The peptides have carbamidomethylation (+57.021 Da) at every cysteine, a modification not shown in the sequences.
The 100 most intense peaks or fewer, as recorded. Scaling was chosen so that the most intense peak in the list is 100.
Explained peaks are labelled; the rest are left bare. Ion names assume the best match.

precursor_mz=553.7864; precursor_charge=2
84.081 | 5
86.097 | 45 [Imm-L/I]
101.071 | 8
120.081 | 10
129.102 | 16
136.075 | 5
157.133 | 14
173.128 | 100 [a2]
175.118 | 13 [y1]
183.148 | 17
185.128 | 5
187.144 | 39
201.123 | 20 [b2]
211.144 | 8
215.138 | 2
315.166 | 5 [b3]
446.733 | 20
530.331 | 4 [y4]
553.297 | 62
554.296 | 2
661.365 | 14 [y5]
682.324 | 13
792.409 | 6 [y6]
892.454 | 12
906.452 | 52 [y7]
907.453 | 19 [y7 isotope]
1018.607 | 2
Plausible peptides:
1) TVNMMELIR (very high, 99%)
Elemental formula: C46H83N13O14S2 | Calculated monoisotopic mass: 1105.5624 Da | Bonds covered: 5 of 8 | Protein's organism: Pseudomonas putida

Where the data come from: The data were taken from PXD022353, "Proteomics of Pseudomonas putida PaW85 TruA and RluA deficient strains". The specimen is from Pseudomonas putida KT2440. Recorded for this sample: strain: PaW85 (KT2440 isogenic); material: whole cells; genotype: truA deletion; medium: M9 glucose + casamino acids; time: mid-log phase. The protease used was trypsin. Which instrument? LTQ Orbitrap XL.